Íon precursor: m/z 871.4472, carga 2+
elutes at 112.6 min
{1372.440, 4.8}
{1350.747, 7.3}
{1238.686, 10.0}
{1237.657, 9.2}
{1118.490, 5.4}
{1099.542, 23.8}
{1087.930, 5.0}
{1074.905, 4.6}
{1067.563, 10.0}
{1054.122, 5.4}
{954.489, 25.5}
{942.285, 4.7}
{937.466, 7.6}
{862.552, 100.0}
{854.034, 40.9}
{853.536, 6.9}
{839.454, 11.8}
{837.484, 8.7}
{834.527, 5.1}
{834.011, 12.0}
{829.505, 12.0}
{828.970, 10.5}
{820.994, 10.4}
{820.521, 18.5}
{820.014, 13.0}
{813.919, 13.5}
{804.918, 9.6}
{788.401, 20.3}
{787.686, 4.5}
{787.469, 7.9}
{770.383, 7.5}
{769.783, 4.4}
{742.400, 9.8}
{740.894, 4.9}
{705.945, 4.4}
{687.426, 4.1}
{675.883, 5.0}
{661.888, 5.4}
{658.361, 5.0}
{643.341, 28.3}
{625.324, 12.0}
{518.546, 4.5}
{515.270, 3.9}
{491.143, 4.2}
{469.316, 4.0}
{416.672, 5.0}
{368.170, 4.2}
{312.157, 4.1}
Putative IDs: {"(+42.01)-SEKKQPVDLGLLEED": 0.99}
Modifications: acetylation on the N-terminus
Chemical formula: C75H124N18O29
Calculated monoisotopic mass: 1740.8782 Da
Mass error: +1.0 ppm
Intensity explained: 35%
Backbone bonds with an ion: 9 of 14
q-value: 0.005
Protein: 26S proteasome complex subunit SEM1 (SEM1, P60896)
Protein positions: 2-16
Organism: Homo sapiens
Observed mass: 1740.880 Da
Residues the ladder does not order: S1-E2, P6-V7, G10-L11
Assigned peaks:
m/z 515.27: b4
m/z 625.32: b5-H2O
m/z 643.34: b5
m/z 675.88: b12++
m/z 742.40: y13++
m/z 770.38: y7-H2O
m/z 788.40: y7
m/z 804.92: b14++
m/z 839.45: b7
m/z 937.47: b8-NH3
m/z 954.49: b8
m/z 1067.56: b9
m/z 1099.54: y10
m/z 1237.66: b11
m/z 1350.75: b12

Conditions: Taxon: Homo sapiens. The peptides were measured without protease digestion. Fragmentation by CID.